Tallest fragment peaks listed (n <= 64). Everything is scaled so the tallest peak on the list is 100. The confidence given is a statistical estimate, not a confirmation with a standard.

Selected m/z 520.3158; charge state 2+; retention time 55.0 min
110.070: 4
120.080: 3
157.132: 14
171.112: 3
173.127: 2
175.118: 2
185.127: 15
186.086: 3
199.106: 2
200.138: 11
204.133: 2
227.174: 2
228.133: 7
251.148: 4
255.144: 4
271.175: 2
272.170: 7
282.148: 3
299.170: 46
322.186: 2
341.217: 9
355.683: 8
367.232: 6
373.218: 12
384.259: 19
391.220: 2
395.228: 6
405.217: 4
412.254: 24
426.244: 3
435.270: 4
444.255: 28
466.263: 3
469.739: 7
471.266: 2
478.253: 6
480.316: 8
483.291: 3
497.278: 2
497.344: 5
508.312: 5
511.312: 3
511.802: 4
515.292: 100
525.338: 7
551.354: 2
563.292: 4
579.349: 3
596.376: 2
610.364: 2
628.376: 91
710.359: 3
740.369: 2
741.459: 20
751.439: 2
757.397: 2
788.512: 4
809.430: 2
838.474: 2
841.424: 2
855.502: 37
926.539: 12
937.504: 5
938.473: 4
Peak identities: 175.118: y1 +R, 272.170: y2 +P, 373.218: y3 +T, 444.255: y4 +A, 515.292: y5 +A, 628.376: y6 +L, 741.459: y7 +L, 855.502: y8 +N, 926.539: y9 +A, 185.127: b2 +LA, 299.170: b3 +N, 412.254: b4 +L, 525.338: b5 +L, 596.376: b6 +A, 255.144: y2-17, 426.244: y4-18, 497.278: y5-18, 610.364: y6-18, 838.474: y8-17, 395.228: b4-17, 508.312: b5-17, 579.349: b6-17, 751.439: b8-17, 157.132: a2, 271.175: a3, 384.259: a4, 497.344: a5, 511.312: p-18^2+, 511.802: p-17^2+, 171.112: int TP-28, 186.086: int AN, 199.106: int TP, 200.138: int NL-28, 227.174: int LL, 228.133: int NL, 341.217: int NLL
First choice: LANLLAATPR
ID confidence: 99%
Molecular formula: C46H82N14O13
Precursor mass error: -1.5 ppm
Explained intensity: 83%
Bond coverage: 9 of 9
Measured neutral mass: 1038.617 Da
Order not shown by the fragments: none

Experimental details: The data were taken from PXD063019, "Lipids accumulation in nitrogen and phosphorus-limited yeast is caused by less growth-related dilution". The study covers Yarrowia lipolytica and Rhodotorula toruloides. The peptides come from proteins digested with trypsin. Ion dissociation was performed by HCD.